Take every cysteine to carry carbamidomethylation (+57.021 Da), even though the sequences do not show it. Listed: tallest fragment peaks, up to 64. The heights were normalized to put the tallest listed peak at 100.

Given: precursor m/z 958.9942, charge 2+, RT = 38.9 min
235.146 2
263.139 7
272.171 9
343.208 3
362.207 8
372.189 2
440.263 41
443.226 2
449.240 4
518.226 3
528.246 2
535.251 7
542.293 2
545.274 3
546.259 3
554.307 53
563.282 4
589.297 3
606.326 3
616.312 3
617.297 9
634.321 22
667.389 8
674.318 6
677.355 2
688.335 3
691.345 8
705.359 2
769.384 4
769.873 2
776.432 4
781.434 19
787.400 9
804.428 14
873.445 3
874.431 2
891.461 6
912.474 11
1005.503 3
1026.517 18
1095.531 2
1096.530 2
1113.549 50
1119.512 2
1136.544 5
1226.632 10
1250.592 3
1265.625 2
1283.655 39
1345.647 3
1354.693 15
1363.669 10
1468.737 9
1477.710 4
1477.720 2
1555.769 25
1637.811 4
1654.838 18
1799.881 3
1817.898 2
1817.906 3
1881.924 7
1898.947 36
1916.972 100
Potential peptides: {"VYVSNAGLSNMNINPAPR": "99%"}
PTMs: none | Chemical formula: C82H133N25O26S | Monoisotopic mass: 1915.9574 Da | Share of listed intensity explained: 89% | Bonds covered: 16 of 17 | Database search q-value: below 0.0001 | Organism: Chryseobacterium nematophagum | Neutral mass: 1915.974 Da
Fragment annotation:
235.146 2 a2
263.139 7 b2
272.171 9 y2
343.208 3 y3
362.207 8 b3
372.189 2 internal VSNA
440.263 41 y4
443.226 2 n/a
449.240 4 b4
518.226 3 n/a
528.246 2 n/a
535.251 7 n/a
542.293 2 n/a
545.274 3 b5-H2O
546.259 3 b5-NH3
554.307 53 y5
563.282 4 b5
589.297 3 n/a
606.326 3 a6
616.312 3 b6-H2O
617.297 9 b6-NH3
634.321 22 b6
667.389 8 y6
674.318 6 b7-NH3
677.355 2 n/a
688.335 3 n/a
691.345 8 b7
705.359 2 n/a
769.384 4 y15-H2O^2
769.873 2 y15-NH3^2
776.432 4 a8
781.434 19 y7
787.400 9 b8-NH3
804.428 14 b8
873.445 3 b9-H2O
874.431 2 b9-NH3
891.461 6 b9
912.474 11 y8
1005.503 3 b10
1026.517 18 y9
1095.531 2 y10-H2O
1096.530 2 y10-NH3
1113.549 50 y10
1119.512 2 b11-NH3
1136.544 5 b11
1226.632 10 y11
1250.592 3 b12
1265.625 2 n/a
1283.655 39 y12
1345.647 3 b13-H2O
1354.693 15 y13
1363.669 10 b13
1468.737 9 y14
1477.710 4 b14
1477.720 2 n/a
1555.769 25 y15
1637.811 4 y16-NH3
1654.838 18 y16
1799.881 3 y17-H2O
1817.898 2 y17
1817.906 3 n/a
1881.924 7 n/a
1898.947 36 n/a
1916.972 100 parent

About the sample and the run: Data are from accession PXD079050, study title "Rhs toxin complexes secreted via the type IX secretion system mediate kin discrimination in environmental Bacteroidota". The sample derives from Chryseobacterium nematophagum. Sample conditions: material: culture supernatant (secreted proteins); time: overnight culture; extract: TCA precipitation. Proteolytic enzyme: trypsin. Run on timsTOF HT.